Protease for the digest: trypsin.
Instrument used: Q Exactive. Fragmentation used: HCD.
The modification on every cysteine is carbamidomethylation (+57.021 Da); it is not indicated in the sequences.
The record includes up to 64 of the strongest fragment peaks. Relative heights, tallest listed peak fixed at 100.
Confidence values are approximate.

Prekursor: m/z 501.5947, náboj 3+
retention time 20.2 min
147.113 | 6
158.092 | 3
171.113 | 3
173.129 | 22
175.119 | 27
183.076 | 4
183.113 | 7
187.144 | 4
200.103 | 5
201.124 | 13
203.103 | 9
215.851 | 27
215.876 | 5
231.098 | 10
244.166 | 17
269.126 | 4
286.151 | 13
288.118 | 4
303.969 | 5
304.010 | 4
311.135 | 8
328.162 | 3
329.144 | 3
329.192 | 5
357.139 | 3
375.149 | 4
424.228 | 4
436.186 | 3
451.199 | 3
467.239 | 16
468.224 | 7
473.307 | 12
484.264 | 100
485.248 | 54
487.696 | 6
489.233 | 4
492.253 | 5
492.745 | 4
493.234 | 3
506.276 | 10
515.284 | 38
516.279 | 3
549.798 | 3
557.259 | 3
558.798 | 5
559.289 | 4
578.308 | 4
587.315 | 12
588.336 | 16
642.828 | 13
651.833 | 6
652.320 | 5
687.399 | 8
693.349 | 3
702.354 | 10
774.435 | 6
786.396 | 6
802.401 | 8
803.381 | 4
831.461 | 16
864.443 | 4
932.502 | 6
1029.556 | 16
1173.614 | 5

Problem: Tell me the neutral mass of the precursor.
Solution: By the relation M = (m/z − 1.00728) × 3, M is 1501.762 Da.

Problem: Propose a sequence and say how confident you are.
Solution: {"VTEGSPTGSVDTKPK": "99%"}

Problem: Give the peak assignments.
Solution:
mz,ion
147.113,y1
173.129,a2
183.113,b2-H2O
201.124,b2
244.166,y2
288.118,internal TEG
375.149,internal TEGS
473.307,y4
506.276,y10-H2O++
515.284,y10++
549.798,y11-H2O++
557.259,internal PTGSVD
558.798,y11++
578.308,y12-H2O++
587.315,y12++
588.336,y5
642.828,y13-H2O++
651.833,y13++
687.399,y6
693.349,y14-H2O++
702.354,y14++
774.435,y7
831.461,y8
932.502,y9
1029.556,y10
1173.614,y12

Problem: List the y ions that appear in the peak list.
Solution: y1, y2, y4, y5, y6, y7, y8, y9, y10, y11, y12, y13 and y14.

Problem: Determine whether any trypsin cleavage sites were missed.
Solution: No site was missed.

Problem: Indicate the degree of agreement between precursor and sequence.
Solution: Computed m/z 501.5947, giving -0.1 ppm error.